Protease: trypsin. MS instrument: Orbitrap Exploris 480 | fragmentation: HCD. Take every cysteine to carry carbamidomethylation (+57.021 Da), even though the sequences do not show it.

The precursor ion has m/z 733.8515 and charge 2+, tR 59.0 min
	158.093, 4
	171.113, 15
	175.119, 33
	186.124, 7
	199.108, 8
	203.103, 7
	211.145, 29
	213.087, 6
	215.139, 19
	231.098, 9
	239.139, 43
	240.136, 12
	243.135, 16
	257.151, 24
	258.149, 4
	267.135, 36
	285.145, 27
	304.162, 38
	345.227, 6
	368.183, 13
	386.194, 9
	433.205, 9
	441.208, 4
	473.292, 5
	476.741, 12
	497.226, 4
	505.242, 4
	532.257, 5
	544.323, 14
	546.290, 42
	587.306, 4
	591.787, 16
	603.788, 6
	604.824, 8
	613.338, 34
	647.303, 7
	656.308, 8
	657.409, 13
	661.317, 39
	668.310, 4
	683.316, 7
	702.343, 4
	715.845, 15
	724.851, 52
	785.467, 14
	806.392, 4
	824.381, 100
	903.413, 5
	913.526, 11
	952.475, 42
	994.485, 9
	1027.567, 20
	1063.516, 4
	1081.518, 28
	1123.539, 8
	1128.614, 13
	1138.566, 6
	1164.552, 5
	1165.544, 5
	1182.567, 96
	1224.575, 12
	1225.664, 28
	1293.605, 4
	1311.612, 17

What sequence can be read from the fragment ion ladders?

Precursor: m/z 733.8515; charge: 2+; neutral mass: 1465.688 Da.

y series, reading in from the C-terminus, initial value water plus a proton (19.018):
y1 175.119: +156.101 = R
y2 304.162: +129.043 = E
y3 433.205: +129.043 = E
y4 546.290: +113.085 = L/I
y5 661.317: +115.027 = D
y6 824.381: +163.064 = Y
y7 952.475: +128.094 = K
y8 1081.518: +129.043 = E
y9 1182.567: +101.049 = T
y10 1311.612: +129.045 = E
Remainder from the last y ion to MH+: 155.08 = L/I with the terminal +42.01

Start at 1.007 (a proton) and follow the b series from the N-terminus:
b2 285.145: +284.138 = a gap that could be F + H
b3 386.194: +101.049 = T
b? 806.392: +420.198 = a stretch of undetermined residues

Calculated mass 1465.694 Da; matched peptide [Acetyl]-LETEKYDLEER. Caveat: nothing in these steps tells L from I.

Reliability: 85%
Peak identities: 158.093 = y(1)-17, 175.119 = y(1), 203.103 = internal ET-28, 213.087 = internal ET-18, 215.139 = internal LE-28, 231.098 = internal ET, 243.135 = internal LE, 257.151 = a(2), 267.135 = b(2)-18, 285.145 = b(2), 304.162 = y(2), 368.183 = b(3)-18, 386.194 = b(3), 433.205 = y(3), 476.741 = y(7)^2, 497.226 = b(4)-18, 532.257 = y(8)-18^2, 546.290 = y(4), 591.787 = y(9)^2, 647.303 = y(10)-18^2, 656.308 = y(10)^2, 661.317 = y(5), 724.851 = precursor-18^2, 806.392 = b(6), 824.381 = y(6), 903.413 = b(7)-18, 952.475 = y(7), 1063.516 = y(8)-18, 1081.518 = y(8), 1164.552 = y(9)-18, 1165.544 = y(9)-17, 1182.567 = y(9), 1293.605 = y(10)-18, 1311.612 = y(10)